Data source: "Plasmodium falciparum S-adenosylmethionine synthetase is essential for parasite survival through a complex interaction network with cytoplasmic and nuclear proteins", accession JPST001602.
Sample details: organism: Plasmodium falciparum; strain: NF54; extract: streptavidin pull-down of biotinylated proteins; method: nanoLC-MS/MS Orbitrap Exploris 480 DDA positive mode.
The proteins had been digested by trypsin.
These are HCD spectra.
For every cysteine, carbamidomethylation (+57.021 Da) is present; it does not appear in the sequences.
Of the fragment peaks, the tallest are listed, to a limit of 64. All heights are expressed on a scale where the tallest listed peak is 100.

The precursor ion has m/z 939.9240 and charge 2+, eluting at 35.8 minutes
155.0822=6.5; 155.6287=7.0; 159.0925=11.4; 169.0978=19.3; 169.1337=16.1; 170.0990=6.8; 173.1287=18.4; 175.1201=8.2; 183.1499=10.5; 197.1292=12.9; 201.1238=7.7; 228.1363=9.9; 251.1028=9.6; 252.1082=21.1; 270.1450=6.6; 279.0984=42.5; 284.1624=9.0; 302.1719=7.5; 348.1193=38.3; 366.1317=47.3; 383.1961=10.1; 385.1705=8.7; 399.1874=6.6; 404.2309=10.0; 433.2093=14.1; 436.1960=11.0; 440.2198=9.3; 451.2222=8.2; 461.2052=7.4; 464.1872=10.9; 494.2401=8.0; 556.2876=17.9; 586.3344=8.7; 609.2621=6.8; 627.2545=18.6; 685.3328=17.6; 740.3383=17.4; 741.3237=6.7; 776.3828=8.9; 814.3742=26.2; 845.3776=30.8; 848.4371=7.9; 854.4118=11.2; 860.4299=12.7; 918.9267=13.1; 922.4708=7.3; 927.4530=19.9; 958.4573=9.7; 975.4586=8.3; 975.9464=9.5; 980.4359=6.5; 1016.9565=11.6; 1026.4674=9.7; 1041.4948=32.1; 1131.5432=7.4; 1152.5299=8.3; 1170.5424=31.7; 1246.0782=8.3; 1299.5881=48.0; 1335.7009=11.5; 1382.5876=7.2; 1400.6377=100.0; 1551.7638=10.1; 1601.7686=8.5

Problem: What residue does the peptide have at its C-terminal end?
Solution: Arginine, written R.

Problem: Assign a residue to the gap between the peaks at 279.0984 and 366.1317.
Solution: The interval measures 87.0333 and matches serine (S), residue mass 87.0320.

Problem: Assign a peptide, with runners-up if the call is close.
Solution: YDSITEENLEESFFR
Probability: 0.99
Not ruled out: none found

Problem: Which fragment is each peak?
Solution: 173.1287 internal SI-CO, 175.1201 y1, 201.1238 internal SI, 228.1363 internal NL, 251.1028 a2, 279.0984 b2, 284.1624 internal SIT-H2O, 302.1719 internal SIT, 348.1193 b3-H2O, 366.1317 b3, 461.2052 b4-H2O, 556.2876 y4, 685.3328 y5, 814.3742 y6, 927.4530 y7, 1041.4948 y8, 1152.5299 y9-H2O, 1170.5424 y9, 1299.5881 y10, 1400.6377 y11

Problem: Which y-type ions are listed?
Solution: y1, y4, y5, y6, y7, y8, y9, y10 and y11.

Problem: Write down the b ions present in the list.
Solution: b2 and b3.

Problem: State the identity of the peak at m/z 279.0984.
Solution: Ion b2 is the peak at m/z 279.0984: the first 2 residues (YD), charge 1+.

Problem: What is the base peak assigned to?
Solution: You are looking at y11 at m/z 1400.6377, which corresponds to the last 11 residues (TEENLEESFFR), charge 1+.